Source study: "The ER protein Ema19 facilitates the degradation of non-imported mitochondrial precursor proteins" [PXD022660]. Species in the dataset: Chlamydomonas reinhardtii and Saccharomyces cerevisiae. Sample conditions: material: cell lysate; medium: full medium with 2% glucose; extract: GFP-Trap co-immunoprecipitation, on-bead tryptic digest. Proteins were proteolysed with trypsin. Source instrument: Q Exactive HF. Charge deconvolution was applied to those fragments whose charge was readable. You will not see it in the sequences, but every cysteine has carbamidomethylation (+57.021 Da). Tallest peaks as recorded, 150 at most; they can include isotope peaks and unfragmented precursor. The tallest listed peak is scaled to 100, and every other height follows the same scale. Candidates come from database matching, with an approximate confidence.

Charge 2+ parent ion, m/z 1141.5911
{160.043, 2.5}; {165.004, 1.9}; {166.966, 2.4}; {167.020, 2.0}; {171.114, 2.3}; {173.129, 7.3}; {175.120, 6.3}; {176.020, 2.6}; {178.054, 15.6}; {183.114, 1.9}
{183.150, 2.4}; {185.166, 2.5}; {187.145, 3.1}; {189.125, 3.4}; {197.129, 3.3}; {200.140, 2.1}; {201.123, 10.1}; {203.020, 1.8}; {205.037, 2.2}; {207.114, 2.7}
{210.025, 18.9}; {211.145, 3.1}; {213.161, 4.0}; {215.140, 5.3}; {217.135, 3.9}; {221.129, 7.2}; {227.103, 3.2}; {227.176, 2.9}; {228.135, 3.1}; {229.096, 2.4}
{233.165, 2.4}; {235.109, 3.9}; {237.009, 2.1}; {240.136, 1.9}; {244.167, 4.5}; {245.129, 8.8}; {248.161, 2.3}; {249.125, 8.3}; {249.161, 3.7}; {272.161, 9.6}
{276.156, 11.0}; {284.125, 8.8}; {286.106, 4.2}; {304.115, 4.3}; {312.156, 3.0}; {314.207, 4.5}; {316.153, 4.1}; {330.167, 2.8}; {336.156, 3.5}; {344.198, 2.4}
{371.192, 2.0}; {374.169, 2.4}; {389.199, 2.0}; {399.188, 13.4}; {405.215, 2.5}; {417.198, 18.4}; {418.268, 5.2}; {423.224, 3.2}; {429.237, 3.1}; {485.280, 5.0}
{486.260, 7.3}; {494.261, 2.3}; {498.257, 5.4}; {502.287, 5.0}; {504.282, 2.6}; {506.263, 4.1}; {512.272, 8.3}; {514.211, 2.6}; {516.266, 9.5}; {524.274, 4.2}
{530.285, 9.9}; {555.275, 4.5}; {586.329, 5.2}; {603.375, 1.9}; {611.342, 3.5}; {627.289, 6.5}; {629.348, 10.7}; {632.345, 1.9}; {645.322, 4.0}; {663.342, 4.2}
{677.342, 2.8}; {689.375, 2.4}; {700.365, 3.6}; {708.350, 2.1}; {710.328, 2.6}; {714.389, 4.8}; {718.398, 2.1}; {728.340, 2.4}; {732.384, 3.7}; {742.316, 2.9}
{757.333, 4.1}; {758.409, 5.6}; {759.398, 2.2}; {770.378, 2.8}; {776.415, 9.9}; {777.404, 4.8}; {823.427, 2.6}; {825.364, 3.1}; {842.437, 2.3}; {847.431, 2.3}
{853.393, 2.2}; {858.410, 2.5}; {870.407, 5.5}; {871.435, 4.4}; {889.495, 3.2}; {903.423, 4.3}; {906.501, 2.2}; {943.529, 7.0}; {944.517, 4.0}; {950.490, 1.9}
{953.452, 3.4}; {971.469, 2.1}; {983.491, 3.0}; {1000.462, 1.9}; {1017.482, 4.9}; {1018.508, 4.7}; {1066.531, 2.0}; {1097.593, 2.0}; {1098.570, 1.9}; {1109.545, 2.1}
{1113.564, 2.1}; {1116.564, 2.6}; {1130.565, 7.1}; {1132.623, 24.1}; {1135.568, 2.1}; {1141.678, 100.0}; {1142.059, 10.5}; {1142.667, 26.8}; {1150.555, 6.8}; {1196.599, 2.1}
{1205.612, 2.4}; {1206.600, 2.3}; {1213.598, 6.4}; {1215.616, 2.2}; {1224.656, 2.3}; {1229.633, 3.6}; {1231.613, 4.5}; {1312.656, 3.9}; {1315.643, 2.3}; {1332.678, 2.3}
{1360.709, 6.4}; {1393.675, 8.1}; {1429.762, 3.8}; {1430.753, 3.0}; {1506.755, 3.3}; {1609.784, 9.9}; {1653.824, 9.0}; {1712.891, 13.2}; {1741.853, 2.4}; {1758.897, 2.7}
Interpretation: LSDTLVFLKDPMGNNITFSGL [near certain, 99%]
PTMs: none
Precursor error: +0.5 ppm
Backbone bonds with an ion: 14 of 20
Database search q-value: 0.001
Taxon: Saccharomyces cerevisiae
Measured neutral mass: 2281.168 Da
Specificity: one end was not made by the enzyme
Order taken from the database: L1-S2, K9-D10, P11-M12, G13-N15, G20-L21
Peak assignments: 1132.623 is b10, 417.198 is b4, 399.188 is b4-H2O, 276.156 is y3, 629.348 is b6, 201.123 is b2, 530.285 is b5, 776.415 is b7, 1653.824 is y15, 512.272 is b5-H2O, 1393.675 is y13, 173.129 is a2, 1150.555 is y11, 627.289 is PMGNNI internal, 1360.709 is b12, 758.409 is b7-H2O, 502.287 is a5, 314.207 is TLV internal, 871.435 is b16-NH3^2, 304.115 is SDT internal, 286.106 is SDT-H2O internal, 524.274 is y5, 316.153 is b3, 506.263 is y5-H2O, 700.365 is b13-H2O^2, 336.156 is TFS internal, 611.342 is b6-H2O, 189.125 is y2, 1506.755 is y14, 423.224 is y4, 889.495 is b8, 429.237 is DTLV internal, 312.156 is DTL-H2O internal, 330.167 is DTL internal, 1758.897 is b16, 504.282 is FLKD internal, 514.211 is PMGNN internal, 823.427 is b15^2, 405.215 is y4-H2O, 1741.853 is b16-NH3, 171.114 is y2-H2O, 847.431 is y8-H2O, 183.114 is b2-H2O